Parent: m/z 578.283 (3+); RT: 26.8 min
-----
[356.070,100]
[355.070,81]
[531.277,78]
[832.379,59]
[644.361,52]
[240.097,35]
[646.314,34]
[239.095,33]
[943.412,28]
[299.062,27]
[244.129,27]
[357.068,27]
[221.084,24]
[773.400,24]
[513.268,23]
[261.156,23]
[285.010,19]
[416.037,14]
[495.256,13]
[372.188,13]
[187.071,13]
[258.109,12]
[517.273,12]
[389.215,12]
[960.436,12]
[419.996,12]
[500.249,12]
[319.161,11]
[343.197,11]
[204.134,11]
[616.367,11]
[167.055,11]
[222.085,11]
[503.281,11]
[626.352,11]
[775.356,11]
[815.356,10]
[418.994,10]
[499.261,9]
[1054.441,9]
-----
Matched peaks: y2 +NK 261.156 | y3 +Q 389.215 | y4 +Q 517.273 | y5 +E 646.314 | y6 +E 775.356 | y7 +G 832.379 | y8 +Q 960.436 | b2 +KD 244.129 | b5 +STV 531.277 | b6 +I 644.361 | b7 +E 773.400 | y3-NH3 372.188 | y4-H2O 499.261 | y4-NH3 500.249 | y7-NH3 815.356 | y8-NH3 943.412 | b5-H2O 513.268 | b6-H2O 626.352 | a5 503.281 | a6 616.367 | int. GE 187.071 | int. EQ-H2O 240.097 | int. EQ 258.109
Possible peptides:
  KDSTVIEQGEEQQNK, secure
Elemental formula: C70H117N21O30
Intensity explained: 56%
Cleavages seen: 10 of 14
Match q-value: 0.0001
Measured neutral mass: 1731.827 Da
Order taken from the database: K1-D2, S3-V5, N14-K15

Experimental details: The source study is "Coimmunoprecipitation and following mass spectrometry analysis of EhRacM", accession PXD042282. Species of origin: Entamoeba histolytica HM-1:IMSS. Sample conditions: strain: HM-1:IMSS; material: trophozoites; genotype: empty vector (pEhEx-HA mock); treatment: DSP crosslinking; medium: BIS medium; extract: anti-HA co-immunoprecipitation eluate. Enzymatic digestion was performed using trypsin. Spectra were acquired on Orbitrap Fusion Lumos.